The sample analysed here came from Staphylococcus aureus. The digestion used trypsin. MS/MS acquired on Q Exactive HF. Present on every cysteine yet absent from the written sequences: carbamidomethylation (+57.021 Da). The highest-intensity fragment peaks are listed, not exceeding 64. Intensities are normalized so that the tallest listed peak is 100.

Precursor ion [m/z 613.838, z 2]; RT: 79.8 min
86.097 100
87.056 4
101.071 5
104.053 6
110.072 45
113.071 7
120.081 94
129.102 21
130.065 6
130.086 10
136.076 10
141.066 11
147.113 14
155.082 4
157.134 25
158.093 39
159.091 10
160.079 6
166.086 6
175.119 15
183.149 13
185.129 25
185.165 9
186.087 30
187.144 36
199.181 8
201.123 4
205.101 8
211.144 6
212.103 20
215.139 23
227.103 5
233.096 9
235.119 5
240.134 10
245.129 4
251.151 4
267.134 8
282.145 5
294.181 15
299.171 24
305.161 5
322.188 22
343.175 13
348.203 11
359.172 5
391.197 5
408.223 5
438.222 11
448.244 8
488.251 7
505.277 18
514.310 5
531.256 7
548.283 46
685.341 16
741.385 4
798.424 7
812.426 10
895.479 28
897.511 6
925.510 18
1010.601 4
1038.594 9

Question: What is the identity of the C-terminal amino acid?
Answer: Arginine, written R.

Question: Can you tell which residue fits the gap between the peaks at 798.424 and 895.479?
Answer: Spacing 97.055 -> proline (P), residue mass 97.053.

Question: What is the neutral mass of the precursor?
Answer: 1225.661 Da, from (m/z − 1.00728) × 2.

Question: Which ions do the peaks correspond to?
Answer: 86.097 is imm L/I; 110.072 is imm H; 120.081 is imm F; 157.134 is a2; 158.093 is y1-17; 175.119 is y1; 183.149 is int. PL-28; 185.129 is b2; 211.144 is int. PL; 227.103 is int. PE; 235.119 is int. HP; 245.129 is int. FP; 251.151 is int. LH; 305.161 is y2-17; 322.188 is y2; 343.175 is y5^2; 348.203 is int. PLH; 448.244 is y7^2; 531.256 is y4-17; 548.283 is y4; 685.341 is y5; 798.424 is y6; 895.479 is y7

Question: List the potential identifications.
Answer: LAFPLHPEFR [0.99]

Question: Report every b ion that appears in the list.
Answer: b2.

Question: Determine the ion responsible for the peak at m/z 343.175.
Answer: At m/z 343.175 the ion is y5^2, which denotes the last 5 residues (HPEFR), charge 2+.